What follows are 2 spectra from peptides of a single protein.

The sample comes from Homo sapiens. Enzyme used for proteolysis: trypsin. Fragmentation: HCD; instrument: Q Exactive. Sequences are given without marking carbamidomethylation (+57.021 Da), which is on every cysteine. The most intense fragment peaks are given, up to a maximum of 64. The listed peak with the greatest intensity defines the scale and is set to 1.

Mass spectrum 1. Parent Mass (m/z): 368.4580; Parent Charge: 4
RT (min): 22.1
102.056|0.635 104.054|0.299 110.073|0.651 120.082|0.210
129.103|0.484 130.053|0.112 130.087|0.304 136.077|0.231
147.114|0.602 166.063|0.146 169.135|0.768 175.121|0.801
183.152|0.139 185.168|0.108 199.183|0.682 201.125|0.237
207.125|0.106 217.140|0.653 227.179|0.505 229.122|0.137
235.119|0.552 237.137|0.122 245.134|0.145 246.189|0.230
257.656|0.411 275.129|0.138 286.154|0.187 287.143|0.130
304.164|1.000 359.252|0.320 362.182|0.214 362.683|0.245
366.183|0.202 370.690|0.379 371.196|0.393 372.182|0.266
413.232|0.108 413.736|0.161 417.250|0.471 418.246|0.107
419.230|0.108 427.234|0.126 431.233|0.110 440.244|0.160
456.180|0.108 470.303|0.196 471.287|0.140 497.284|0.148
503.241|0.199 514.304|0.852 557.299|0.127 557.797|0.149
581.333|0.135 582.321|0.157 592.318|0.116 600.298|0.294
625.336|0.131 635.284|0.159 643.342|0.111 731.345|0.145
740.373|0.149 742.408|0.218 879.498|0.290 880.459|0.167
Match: ILMPHHVEPLER
Est. probability: 99%
Assigned peaks:
175.121 → y1+
304.164 → y2+
417.250 → y3+
514.304 → y4+
257.656 → y4++
643.342 → y5+
742.408 → y6+
440.244 → y7++
557.299 → y9++
227.179 → b2+
592.318 → b5+
286.154 → y2-H2O+
287.143 → y2-NH3+
497.284 → y4-NH3+
625.336 → y5-H2O+
431.233 → y7-H2O++
199.183 → a2+
366.183 → internal-HVE
372.182 → internal-PHH
503.241 → internal-HHVE
600.298 → internal-PHHVE
102.056 → imm. E
104.054 → imm. M
110.073 → imm. H
557.797 → y9++ isotope

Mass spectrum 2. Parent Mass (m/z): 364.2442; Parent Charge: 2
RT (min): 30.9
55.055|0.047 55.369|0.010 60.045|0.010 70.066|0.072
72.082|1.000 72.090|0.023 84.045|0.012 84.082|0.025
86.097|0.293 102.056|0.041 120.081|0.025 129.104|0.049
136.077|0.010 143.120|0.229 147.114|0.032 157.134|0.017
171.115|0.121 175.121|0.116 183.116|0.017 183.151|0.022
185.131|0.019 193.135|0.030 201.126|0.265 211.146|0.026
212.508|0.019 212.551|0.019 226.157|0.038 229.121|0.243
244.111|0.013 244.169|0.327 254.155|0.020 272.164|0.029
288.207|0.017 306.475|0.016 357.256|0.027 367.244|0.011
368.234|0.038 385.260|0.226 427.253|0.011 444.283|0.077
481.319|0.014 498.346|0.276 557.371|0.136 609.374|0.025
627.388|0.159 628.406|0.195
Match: VAISLPK
Est. probability: 99%
Assigned peaks:
147.114 → y1+
244.169 → y2+
357.256 → y3+
444.283 → y4+
557.371 → y5+
628.406 → y6+
171.115 → b2+
129.104 → y1-H2O+
226.157 → y2-H2O+
427.253 → y4-NH3+
143.120 → a2+
157.134 → internal-AI-CO
183.116 → internal-IS-H2O
183.151 → internal-LP-CO
185.131 → internal-AI
201.126 → internal-IS
211.146 → internal-LP
254.155 → internal-AIS-H2O
272.164 → internal-AIS
60.045 → imm. S
70.066 → imm. P
72.082 → imm. V
84.082 → imm. K-NH3
86.097 → imm. L/I

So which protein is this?
Serpin H1 (SERPINH1, P50454).

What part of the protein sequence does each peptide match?
ILMPHHVEPLER (269-280), VAISLPK (302-308).

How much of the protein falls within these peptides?
5% coverage, from 19 of 418 residues.